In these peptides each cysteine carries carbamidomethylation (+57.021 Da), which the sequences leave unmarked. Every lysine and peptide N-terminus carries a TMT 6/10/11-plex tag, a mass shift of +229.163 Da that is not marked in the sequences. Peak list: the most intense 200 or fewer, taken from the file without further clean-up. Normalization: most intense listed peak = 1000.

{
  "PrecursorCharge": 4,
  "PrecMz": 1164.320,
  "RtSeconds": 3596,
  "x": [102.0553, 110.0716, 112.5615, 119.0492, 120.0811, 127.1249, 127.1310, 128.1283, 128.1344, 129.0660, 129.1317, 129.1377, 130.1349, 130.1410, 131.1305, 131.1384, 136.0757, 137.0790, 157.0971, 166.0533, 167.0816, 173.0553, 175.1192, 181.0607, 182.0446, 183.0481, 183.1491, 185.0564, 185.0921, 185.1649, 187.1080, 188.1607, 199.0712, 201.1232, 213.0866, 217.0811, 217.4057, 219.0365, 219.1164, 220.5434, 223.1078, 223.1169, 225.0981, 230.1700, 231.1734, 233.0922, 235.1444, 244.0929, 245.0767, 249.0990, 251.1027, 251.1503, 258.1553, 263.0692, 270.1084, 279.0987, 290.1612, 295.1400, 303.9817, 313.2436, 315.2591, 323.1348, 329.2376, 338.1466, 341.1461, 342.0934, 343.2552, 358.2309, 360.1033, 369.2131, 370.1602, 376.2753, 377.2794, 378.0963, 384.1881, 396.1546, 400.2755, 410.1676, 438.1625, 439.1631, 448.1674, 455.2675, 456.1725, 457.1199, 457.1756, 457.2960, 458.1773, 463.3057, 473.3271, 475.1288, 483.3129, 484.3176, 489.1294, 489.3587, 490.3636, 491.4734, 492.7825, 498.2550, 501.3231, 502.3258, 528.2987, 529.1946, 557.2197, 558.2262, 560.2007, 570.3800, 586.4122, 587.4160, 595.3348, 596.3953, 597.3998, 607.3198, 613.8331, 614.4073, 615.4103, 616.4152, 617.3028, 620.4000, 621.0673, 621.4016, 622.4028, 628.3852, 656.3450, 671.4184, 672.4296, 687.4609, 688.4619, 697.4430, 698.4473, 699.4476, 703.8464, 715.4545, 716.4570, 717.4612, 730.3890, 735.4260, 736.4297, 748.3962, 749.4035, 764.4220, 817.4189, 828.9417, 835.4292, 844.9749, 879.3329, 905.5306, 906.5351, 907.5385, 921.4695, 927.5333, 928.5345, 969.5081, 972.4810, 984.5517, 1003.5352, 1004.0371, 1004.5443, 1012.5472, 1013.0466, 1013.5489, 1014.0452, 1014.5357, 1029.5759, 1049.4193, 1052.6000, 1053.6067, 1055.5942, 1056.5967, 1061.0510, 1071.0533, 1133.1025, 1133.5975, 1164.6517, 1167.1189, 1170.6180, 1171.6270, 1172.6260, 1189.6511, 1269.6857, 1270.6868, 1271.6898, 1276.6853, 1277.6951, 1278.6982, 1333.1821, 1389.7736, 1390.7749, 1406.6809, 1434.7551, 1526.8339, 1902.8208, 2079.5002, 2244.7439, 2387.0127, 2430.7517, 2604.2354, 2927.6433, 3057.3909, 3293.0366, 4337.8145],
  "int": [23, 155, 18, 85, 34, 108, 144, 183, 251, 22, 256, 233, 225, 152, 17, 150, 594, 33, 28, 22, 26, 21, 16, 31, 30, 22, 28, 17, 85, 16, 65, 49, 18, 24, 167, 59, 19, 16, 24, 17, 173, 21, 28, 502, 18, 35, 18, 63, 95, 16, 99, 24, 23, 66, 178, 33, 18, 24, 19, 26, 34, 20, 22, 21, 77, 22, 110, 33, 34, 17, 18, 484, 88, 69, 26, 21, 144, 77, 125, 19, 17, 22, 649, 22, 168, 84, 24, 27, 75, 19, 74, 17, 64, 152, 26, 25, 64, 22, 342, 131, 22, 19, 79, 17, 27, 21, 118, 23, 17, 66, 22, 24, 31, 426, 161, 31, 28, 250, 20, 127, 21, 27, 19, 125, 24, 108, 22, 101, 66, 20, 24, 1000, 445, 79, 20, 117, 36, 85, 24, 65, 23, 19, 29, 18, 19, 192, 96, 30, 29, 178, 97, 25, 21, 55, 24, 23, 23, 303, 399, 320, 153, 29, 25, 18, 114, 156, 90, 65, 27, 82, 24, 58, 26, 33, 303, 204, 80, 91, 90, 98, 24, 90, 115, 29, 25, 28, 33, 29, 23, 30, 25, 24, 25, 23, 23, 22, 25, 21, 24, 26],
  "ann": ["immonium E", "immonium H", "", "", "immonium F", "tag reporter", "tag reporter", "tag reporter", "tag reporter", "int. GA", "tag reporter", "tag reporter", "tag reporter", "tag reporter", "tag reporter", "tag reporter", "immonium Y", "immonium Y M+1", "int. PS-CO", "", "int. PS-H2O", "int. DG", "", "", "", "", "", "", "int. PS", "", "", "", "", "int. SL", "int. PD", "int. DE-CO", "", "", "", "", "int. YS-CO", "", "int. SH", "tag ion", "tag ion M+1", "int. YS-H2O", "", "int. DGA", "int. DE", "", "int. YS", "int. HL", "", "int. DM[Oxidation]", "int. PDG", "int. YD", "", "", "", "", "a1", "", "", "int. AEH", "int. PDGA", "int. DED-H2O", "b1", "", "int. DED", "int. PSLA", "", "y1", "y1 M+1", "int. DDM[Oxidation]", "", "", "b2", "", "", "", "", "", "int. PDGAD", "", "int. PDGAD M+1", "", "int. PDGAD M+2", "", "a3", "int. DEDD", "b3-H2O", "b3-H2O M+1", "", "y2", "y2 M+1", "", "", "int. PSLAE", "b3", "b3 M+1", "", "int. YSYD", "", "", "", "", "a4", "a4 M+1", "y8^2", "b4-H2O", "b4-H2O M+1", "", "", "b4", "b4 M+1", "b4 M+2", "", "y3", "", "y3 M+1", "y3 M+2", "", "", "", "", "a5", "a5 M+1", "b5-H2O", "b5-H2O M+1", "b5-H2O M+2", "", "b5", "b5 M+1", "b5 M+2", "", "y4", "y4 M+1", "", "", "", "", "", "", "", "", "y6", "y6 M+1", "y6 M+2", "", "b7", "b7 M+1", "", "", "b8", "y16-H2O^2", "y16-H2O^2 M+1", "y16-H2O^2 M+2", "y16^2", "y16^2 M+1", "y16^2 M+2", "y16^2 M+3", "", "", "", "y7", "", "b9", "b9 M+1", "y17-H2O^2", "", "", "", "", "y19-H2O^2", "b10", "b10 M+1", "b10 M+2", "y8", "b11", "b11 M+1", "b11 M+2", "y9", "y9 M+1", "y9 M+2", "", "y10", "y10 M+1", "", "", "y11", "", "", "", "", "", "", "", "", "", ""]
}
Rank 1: LGTITPDGADVYSYDEDDM[Oxidation]VLDPSLAEHLSHFGIDMLK - 99%
Formula: C200[13C]8H319N45[15N]2O69S2; Theoretical neutral mass: 4653.2548 Da; Share of listed intensity explained: 82%; Cleavages seen: 21 of 37; Stretches of unproven order: P6-D7, Y12-D22, P23-E27, G33-I34

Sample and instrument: Sample: Mus musculus. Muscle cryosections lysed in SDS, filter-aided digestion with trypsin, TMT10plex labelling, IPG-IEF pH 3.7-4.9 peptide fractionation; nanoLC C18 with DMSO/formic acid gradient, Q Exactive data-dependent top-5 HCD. Sample conditions: strain: C57BL/6 background; material: tibialis anterior muscle; health: mixed: healthy and Duchenne muscular dystrophy models; time: 16 weeks of age; multiplexed genotypes: wild type, mdx, mdx52 (3 mice each); fraction: IEF fraction 09. Protease: trypsin. Recorded with HCD fragmentation (instrument: Q Exactive).